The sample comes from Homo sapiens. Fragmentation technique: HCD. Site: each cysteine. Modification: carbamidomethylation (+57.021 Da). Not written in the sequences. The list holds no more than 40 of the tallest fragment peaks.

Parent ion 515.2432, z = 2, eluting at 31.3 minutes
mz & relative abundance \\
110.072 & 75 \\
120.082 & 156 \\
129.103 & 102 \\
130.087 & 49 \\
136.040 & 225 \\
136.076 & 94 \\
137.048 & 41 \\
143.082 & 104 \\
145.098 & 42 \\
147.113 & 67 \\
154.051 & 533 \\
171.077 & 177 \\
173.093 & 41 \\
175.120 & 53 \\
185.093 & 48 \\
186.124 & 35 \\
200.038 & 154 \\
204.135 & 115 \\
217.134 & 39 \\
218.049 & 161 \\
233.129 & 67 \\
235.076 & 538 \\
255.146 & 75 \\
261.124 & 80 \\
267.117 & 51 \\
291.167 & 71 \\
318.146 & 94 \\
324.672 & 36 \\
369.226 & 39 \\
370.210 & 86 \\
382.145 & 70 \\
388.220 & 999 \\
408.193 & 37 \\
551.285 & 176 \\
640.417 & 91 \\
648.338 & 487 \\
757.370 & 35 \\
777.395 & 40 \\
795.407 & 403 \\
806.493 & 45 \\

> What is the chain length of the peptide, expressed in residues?
Length: 9 residues.

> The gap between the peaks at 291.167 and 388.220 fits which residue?
The interval measures 97.053 and matches proline (P), residue mass 97.053.

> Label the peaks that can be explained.
y1 +K = 147.113 | y2 +G = 204.135 | y3 +S = 291.167 | y4 +P = 388.220 | y5 +Y = 551.285 | y6 +P = 648.338 | y6++ = 324.672 | y7 +F = 795.407 | b2 +SM[+15.9949] = 235.076 | b3 +F = 382.145 | y1-H2O = 129.103 | y1-NH3 = 130.087 | y2-H2O = 186.124 | y4-H2O = 370.210 | y7-H2O = 777.395 | b2-CH4SO = 171.077 | b3-CH4SO = 318.146 | int. PS = 185.093 | int. PY-CO = 233.129 | int. PY = 261.124 | int. FPY = 408.193 | imm F = 120.082 | imm Y = 136.076

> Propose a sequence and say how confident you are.
SM[+15.9949]FPYPSGK (99%)

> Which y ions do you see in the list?
y1, y2, y3, y4, y5, y6 and y7.

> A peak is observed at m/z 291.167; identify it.
m/z 291.167 corresponds to y3, i.e. the last 3 residues (SGK), charge 1+.

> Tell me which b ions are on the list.
b2 and b3.